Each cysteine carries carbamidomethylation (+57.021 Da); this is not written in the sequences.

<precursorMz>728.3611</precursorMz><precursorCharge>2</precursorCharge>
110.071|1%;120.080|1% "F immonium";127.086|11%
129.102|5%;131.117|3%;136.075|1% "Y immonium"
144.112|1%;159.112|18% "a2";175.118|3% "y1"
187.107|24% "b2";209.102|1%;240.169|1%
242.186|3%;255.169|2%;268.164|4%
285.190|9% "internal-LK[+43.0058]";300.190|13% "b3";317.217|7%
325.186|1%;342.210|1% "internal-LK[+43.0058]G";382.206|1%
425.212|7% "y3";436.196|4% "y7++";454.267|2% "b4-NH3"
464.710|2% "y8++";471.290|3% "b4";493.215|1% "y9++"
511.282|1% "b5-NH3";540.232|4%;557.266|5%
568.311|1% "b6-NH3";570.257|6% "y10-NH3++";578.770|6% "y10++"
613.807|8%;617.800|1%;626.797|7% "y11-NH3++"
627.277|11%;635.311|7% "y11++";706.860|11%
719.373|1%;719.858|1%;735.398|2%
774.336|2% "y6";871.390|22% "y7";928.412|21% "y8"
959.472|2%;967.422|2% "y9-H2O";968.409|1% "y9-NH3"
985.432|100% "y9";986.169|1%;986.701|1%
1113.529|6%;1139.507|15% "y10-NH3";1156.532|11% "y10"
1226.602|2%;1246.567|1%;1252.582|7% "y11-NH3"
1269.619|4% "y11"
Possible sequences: {"SVLK[+43.0058]GGPFSDSYR": "90%"}
Chemical formula: C64H98N18O21
Calculated mass: 1454.7154 Da
Error: -5.3 ppm
Intensity explained: 75%
Bond coverage: 8 of 12
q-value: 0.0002
Source protein: Carbonic anhydrase 1 (CA1, P00915)
Observed mass: 1454.708 Da
Stretches of unproven order: S1-V2, F8-D10, S11-Y12

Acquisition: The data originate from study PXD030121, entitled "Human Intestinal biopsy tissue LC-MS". Organism: Homo sapiens. Sample conditions: material: colon biopsy tissue; clinical group: severe ulcerative colitis; treatment: none (no infliximab history). Proteolytic enzyme: trypsin. For these measurements the instrument was Orbitrap Exploris 480 and fragmentation was done by HCD.